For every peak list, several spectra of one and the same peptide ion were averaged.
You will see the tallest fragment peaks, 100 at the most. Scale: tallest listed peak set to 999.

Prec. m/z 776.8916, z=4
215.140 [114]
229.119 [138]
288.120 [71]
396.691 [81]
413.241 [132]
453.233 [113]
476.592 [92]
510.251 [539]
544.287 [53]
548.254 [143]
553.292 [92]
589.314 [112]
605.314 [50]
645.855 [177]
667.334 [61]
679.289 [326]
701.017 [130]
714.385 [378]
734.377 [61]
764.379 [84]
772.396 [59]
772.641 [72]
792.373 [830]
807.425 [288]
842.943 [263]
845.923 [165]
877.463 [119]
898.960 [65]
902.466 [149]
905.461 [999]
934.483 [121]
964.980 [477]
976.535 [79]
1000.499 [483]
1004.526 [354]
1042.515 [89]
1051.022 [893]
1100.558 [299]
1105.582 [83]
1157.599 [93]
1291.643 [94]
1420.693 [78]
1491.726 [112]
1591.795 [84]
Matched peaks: 510.25 is y4, 934.48 is y8, 589.31 is y10^2+ +SR, 645.86 is y11^2+ +I, 714.39 is y12^2+ +H, 476.59 is y12^3+, 807.43 is y13^2+ +W, 842.94 is y14^2+ +A, 605.31 is y15^3+ +E, 964.98 is y16^2+ +D, 1000.50 is y17^2+ +A, 667.33 is y17^3+, 1051.02 is y18^2+ +T, 701.02 is y18^3+, 1100.56 is y19^2+ +V, 548.25 is b4, 679.29 is b5 +M, 792.37 is b6 +L, 396.69 is b6^2+, 905.46 is b7 +L, 453.23 is b7^2+, 1004.53 is b8 +V, 1105.58 is b9 +T, 553.29 is b9^2+, 1291.64 is b11 +AD, 1420.69 is b12 +E, 1491.73 is b13 +A, 1042.52 is y18-17^2+, 544.29 is b9-18^2+, 764.38 is a6, 877.46 is a7, 976.54 is a8, 772.40 is precursor-18^4+, 772.64 is precursor-17^4+, 288.12 is internal TAD
Top candidate: DRFEMLLVTADEAWHISRPLVDFGMR (99%)
Mods: none; Molecular formula: C139H214N38O39S2; Theoretical neutral mass: 3103.5372 Da; Share of listed intensity explained: 89%; Cleavages seen: 15 of 25; Residues the ladder does not order: D1-E4, S17-R18, P19-D22, F23-R26

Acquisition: The sample originates from Escherichia coli. Peptides were fragmented with HCD.